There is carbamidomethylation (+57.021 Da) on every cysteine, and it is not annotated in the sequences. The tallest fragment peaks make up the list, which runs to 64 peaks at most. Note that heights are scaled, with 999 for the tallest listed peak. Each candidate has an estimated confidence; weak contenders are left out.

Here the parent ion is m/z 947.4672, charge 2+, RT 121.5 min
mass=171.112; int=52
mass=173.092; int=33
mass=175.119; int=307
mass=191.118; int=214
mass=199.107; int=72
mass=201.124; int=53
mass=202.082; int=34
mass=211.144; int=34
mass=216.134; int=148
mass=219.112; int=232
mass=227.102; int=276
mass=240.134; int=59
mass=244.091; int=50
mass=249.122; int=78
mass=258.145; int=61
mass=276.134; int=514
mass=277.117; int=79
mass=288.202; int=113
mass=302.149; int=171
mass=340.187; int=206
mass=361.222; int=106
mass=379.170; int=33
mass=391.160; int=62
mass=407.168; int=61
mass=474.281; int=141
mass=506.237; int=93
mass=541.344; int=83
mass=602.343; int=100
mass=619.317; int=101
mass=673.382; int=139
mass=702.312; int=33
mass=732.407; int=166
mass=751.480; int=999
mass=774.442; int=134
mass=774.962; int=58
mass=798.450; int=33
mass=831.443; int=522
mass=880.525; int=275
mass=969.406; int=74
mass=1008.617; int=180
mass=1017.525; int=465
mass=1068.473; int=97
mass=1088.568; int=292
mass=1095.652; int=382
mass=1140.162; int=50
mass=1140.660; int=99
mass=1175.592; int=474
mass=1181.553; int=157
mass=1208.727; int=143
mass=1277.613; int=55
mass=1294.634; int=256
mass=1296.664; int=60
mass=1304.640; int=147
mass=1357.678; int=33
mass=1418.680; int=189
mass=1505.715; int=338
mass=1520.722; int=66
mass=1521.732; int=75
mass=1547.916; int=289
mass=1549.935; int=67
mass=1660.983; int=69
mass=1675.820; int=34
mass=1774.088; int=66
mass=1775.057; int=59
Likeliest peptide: AFGLSNESAWGTAQWLR
Certainty: 0.99
Theoretical neutral mass: 1892.9169 Da
Precursor error: +1.5 ppm
Intensity explained: 45%
Cleavages seen: 14 of 16
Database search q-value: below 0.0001
From protein: Oxidoreductase, aldo/keto reductase family (SPO1433, Q5LTI1)
Organism: Ruegeria pomeroyi
Order not shown by the fragments: A1-F2, G11-T12
Peak annotations: [(171.11, "internal-GL"), (175.12, "y1"), (191.12, "a2"), (201.12, "internal-LS"), (202.08, "internal-SN"), (219.11, "b2"), (240.13, "internal-GLS-H2O"), (244.09, "internal-NE"), (258.15, "internal-GLS"), (276.13, "b3"), (288.20, "y2"), (474.28, "y3"), (602.34, "y4"), (673.38, "y5"), (702.31, "b7-NH3"), (831.44, "y7"), (1017.53, "y8"), (1088.57, "y9"), (1175.59, "y10"), (1304.64, "y11"), (1418.68, "y12"), (1505.72, "y13"), (1675.82, "y15")]
Looks chimeric with: ATFENPGDHVLLPEIISKEPLGPLVR (3+, m/z 947.86): b2 173.09, y5 541.34, y7 751.48, y8 880.53, b9 969.41, y9 1008.62, b10 1068.47, y10 1095.65, b11 1181.55, y11 1208.73, b12 1294.63, y14 1547.92, y16 1774.09

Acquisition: The study covers Alteromonas macleodii and Ruegeria pomeroyi DSS-3. The sample: strain: DSS-3; material: cells; medium: acetate. Proteolytic enzyme: trypsin. MS instrument: Orbitrap Fusion.